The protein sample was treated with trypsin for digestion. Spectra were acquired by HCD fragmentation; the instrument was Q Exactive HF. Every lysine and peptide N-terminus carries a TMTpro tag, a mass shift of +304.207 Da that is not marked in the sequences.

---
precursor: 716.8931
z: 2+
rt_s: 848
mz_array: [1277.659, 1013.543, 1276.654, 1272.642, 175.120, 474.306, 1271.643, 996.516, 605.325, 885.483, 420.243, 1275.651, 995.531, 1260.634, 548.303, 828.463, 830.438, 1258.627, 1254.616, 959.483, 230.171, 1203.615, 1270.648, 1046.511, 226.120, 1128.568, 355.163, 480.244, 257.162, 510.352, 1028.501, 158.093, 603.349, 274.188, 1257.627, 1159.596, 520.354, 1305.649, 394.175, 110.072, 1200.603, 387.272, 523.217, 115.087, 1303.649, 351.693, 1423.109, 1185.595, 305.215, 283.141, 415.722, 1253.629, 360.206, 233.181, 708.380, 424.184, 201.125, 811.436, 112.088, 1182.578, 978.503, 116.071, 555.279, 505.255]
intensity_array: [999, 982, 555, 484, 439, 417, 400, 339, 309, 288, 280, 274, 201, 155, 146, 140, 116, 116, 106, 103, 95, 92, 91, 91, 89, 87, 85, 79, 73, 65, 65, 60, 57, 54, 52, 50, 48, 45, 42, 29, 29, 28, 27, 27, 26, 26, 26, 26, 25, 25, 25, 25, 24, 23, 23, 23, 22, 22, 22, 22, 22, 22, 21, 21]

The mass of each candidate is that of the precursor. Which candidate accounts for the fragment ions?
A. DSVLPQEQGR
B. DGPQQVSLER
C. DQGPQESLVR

The answer is C. Matched b and y ions stand at 3 for A, 5 for B and 15 for C.

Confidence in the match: 0.99
Assigned peaks:
| m/z | ion |
|---|---|
| 112.088 | immonium R-NH3 |
| 158.093 | y1-NH3 |
| 175.120 | y1 |
| 201.125 | int. SL |
| 226.120 | int. PQ |
| 257.162 | y2-NH3 |
| 274.188 | y2 |
| 283.141 | int. QGP |
| 305.215 | cleaved tag |
| 355.163 | int. PQE |
| 387.272 | y3 |
| 420.243 | b1 |
| 474.306 | y4 |
| 548.303 | b2 |
| 555.279 | int. PQESL |
| 603.349 | y5 |
| 605.325 | b3 |
| 708.380 | prec-NH3^2 |
| 811.436 | y7-NH3 |
| 828.463 | y7 |
| 830.438 | b5 |
| 885.483 | y8 |
| 959.483 | b6 |
| 995.531 | y9-H2O |
| 996.516 | y9-NH3 |
| 1013.543 | y9 |
| 1028.501 | b7-H2O |
| 1046.511 | b7 |
| 1159.596 | b8 |